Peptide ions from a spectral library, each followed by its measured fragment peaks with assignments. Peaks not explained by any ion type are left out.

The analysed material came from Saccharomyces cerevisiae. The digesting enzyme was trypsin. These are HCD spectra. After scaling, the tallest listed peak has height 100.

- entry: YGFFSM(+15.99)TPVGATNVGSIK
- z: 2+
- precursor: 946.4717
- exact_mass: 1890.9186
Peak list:
120.0812(75%) <immonium F>
129.1032(11%) <y1-H2O+>
136.0765(21%) <immonium Y>
147.1132(15%) <y1+>
221.0942(17%) <b2+>
368.1639(37%) <b3+>
404.2529(20%) <y4+>
503.3185(15%) <y5+>
718.4172(18%) <y7+>
846.4715(42%) <y9+>
1024.5692(15%) <y11-H2O+>
1042.5953(100%) <y11+>
1143.6382(38%) <y12+>
1226.6827(16%) <y13-CH4SO+>
1377.7025(25%) <y14+>
Chance of being right: 99%

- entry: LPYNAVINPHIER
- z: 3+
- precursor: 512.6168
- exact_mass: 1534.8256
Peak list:
110.0719(46%) <immonium H>
136.0762(100%) <immonium Y>
175.1200(25%) <y1+>
211.1460(11%) <b2+>
285.1566(13%) <int. NAV>
326.1825(14%) <y5++>
349.1552(18%) <int. YNA>
375.1680(15%) <int. PYN>
417.2523(12%) <y3+>
651.3619(48%) <y5+>
765.4052(35%) <y6+>
878.4877(36%) <y7+>
977.5568(15%) <y8+>
Chance of being right: 99%

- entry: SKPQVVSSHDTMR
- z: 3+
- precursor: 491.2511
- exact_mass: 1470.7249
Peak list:
101.0719(12%) <immonium Q>
110.0720(43%) <immonium H>
129.1150(19%) <immonium R>
175.1199(37%) <y1+>
198.1253(35%) <b2-H2O+>
199.1082(15%) <b2-NH3+>
216.1349(47%) <b2+>
325.1888(53%) <int. PQV>
330.1524(17%) <y5++>
407.2092(37%) <y3+>
417.1847(11%) <y7++>
419.5424(50%) <y11+++>
424.2563(13%) <int. PQVV>
466.7168(22%) <y8++>
516.2545(19%) <y9++>
522.2385(42%) <y4+>
571.2797(22%) <y10-H2O++>
571.7750(45%) <y10-NH3++>
580.2871(17%) <y10++>
628.8073(46%) <y11++>
659.2993(16%) <y5+>
746.3395(16%) <y6+>
833.3647(100%) <y7+>
932.4252(79%) <y8+>
1031.5007(86%) <y9+>
Chance of being right: 99%